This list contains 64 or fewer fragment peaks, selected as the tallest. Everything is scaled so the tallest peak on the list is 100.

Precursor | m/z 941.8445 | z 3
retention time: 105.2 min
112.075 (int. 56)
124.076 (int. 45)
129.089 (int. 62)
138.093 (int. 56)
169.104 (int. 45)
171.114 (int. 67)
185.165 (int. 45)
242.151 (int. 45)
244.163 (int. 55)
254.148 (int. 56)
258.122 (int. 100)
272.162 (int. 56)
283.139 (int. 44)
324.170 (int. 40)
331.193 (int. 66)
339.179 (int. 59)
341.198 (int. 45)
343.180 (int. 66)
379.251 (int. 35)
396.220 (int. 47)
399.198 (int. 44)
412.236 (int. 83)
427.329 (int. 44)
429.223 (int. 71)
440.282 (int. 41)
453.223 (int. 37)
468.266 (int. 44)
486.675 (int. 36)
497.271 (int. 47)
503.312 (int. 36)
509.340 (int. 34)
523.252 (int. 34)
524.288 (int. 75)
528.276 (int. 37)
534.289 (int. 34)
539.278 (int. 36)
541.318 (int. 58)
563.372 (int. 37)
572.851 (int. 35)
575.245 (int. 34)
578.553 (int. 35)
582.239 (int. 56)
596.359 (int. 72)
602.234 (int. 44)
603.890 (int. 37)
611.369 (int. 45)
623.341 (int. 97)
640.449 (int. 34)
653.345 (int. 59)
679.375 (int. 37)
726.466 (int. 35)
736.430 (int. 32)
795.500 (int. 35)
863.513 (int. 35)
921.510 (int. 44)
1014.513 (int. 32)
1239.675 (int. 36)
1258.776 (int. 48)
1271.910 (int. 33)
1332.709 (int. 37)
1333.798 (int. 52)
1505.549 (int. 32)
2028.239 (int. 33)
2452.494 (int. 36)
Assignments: 623.341 b6-NH3, 171.114 b2, 331.193 y3, 272.162 a3, 244.163 y2
Shortlist:
- GIEQVLVTLGAAGAVLVNAEGAWTATSPK (60%)
Neutral mass: 2822.512 Da

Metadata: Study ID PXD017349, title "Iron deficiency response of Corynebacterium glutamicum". Species sampled: Corynebacterium glutamicum ATCC 13032. Sample details: strain: ATCC 13032; genotype: wild type; material: cells; medium: glucose minimal medium; time: late exponential phase; treatment: regular iron; dose: 36 µM iron. Digestion was done with trypsin. The mass spectrometer used for acquisition was TripleTOF 6600.